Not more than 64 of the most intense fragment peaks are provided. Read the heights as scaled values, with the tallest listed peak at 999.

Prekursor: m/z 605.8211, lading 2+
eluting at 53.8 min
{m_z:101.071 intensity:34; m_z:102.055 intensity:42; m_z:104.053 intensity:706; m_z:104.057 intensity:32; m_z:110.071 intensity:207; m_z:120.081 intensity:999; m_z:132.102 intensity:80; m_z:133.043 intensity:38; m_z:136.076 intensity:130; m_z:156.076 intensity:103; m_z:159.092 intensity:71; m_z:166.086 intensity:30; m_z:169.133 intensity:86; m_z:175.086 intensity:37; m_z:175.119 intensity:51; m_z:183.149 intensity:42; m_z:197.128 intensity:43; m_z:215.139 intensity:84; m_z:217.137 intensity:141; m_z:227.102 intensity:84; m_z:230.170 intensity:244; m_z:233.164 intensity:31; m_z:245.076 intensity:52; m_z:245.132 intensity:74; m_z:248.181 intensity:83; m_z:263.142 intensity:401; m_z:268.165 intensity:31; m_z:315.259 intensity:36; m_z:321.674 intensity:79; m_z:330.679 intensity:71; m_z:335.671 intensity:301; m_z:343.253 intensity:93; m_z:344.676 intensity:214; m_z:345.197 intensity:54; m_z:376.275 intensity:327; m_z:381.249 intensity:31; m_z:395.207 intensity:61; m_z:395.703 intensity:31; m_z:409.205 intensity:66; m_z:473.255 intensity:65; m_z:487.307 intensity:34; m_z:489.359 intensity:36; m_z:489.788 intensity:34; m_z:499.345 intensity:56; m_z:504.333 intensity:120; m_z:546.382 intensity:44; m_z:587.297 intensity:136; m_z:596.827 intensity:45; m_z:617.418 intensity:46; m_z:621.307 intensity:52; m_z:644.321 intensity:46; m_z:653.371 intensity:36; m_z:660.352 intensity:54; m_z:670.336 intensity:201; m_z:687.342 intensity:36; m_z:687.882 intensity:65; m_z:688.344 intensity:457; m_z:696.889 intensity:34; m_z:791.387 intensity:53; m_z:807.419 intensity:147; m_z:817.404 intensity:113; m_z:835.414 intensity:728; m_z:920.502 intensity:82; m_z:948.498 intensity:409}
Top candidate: (tmt)-DQNTFLML
Conf.: 99%
Elemental formula: C51[13C]4H88N11[15N]O16S; Monoisotopic mass: 1209.6266 Da; Precursor mass error: +0.8 ppm; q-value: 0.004; From protein: Beta-barrel porin 2 (E8L03_20175, A0ABX6NK90)
Fragment assignments: [(120.081, "imm F"), (835.414, "b(5)"), (104.053, "imm M"), (688.344, "b(4)"), (948.498, "b(6)"), (263.142, "y(2)"), (230.170, "whole tag"), (670.336, "b(4)-18"), (807.419, "a(5)"), (587.297, "b(3)"), (817.404, "b(5)-18"), (920.502, "a(6)"), (132.102, "y(1)"), (245.132, "y(2)-18"), (473.255, "b(2)"), (660.352, "a(4)"), (345.197, "b(1)"), (101.071, "imm Q")]

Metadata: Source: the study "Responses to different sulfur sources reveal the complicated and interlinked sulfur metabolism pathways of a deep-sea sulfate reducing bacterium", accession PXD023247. The sample was obtained from Oceanidesulfovibrio marinus. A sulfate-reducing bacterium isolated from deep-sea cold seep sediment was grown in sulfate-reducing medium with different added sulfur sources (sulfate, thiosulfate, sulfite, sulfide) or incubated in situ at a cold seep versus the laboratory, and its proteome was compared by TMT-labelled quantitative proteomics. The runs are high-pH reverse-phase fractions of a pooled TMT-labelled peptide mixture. Sample details: run type: fraction series; strain: CS1; material: cells. Digestion was done with trypsin. The instrument was Q Exactive Plus, and the fragmentation method was HCD.